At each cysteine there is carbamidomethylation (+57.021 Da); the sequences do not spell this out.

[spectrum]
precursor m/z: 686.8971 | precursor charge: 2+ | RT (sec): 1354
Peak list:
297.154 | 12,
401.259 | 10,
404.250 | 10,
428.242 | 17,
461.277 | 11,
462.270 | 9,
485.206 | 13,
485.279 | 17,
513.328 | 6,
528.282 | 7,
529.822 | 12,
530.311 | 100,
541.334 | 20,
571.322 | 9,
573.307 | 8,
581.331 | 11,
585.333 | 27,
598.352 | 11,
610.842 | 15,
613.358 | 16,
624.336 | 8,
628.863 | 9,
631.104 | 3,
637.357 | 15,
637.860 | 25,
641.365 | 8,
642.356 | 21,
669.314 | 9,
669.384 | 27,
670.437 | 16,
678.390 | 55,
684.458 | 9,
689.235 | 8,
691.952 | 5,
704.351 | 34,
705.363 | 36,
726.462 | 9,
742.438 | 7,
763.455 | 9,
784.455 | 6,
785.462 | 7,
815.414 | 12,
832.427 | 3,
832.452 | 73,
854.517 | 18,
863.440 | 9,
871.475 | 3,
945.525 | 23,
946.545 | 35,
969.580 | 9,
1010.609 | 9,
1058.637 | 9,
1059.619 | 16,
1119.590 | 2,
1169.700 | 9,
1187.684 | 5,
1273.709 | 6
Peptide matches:
1) VSQILKDQGVTGK, probability 99%
Modified residues: none
Formula: C59H105N17O20
Calculated mass: 1371.7722 Da
Mass error: +5.4 ppm
Explained intensity: 40%
Protein's organism: Flavobacterium johnsoniae
Fragment matches: 297.154: b3-H2O; 404.250: y4; 428.242: b4; 461.277: y5; 485.279: b9 2+; 529.822: y10 2+; 541.334: b5; 571.322: y6-H2O; 585.333: b11 2+; 637.357: y12 2+; 678.390: p-NH3 2+; 704.351: y7; 784.455: b7; 815.414: y8-NH3; 832.452: y8; 945.525: y9; 1058.637: y10; 1273.709: y12

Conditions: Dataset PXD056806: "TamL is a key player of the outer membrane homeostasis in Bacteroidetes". The sample under study is from Flavobacterium johnsoniae. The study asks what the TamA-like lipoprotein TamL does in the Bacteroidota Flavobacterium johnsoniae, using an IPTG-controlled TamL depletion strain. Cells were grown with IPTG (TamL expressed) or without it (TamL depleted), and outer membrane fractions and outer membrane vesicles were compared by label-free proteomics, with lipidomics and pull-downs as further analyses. Experimental condition: medium: CYE medium. enzyme=trypsin. The experiment used timsTOF Pro as its mass spectrometer.